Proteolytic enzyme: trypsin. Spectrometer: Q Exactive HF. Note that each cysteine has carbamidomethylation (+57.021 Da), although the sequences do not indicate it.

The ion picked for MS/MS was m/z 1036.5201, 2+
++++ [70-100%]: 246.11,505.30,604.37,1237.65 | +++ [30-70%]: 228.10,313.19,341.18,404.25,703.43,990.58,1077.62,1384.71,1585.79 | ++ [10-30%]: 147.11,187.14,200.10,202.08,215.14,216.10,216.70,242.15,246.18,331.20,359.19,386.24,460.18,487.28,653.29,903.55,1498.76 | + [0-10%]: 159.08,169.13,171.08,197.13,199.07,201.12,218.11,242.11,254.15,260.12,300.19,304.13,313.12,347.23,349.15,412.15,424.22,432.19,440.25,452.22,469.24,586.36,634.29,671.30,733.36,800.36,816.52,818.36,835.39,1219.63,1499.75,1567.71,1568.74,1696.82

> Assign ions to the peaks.
y5 (505.30), y6 (604.37), y12 (1237.65), b3 (246.11), y15 (1585.79), b3-H2O (228.10), b4-H2O (341.18), y7 (703.43), y13 (1384.71), y4 (404.25), y10 (990.58), y11 (1077.62), y9 (903.55), y2 (246.18), a4 (331.20), int LQ (242.15), y4-H2O (386.24), b4 (359.19), int TL-CO (187.14), int QS (216.10), y1 (147.11), y5-H2O (487.28), y14 (1498.76), int TL (215.14), int SN (202.08), y16-NH3 (1696.82), int TGT-H2O (242.11), a3 (218.11), int TGT (260.12), y12-H2O (1219.63), b5-H2O (469.24), y15-NH3 (1568.74), int SNF (349.15), b7-NH3 (671.30), int GT (159.08), int SLV (300.19), int TL-H2O (197.13), y3 (347.23), int SL (201.12), y6-H2O (586.36), y8 (816.52), b8 (835.39), b8-NH3 (818.36)

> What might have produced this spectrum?
SGTLQSNFCSSSLVVTGTVK
Match confidence: 0.99

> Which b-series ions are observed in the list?
b3, b4 and b8.

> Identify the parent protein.
Procollagen C-endopeptidase enhancer 1 (Pcolce, Q61398), residues 348 to 367.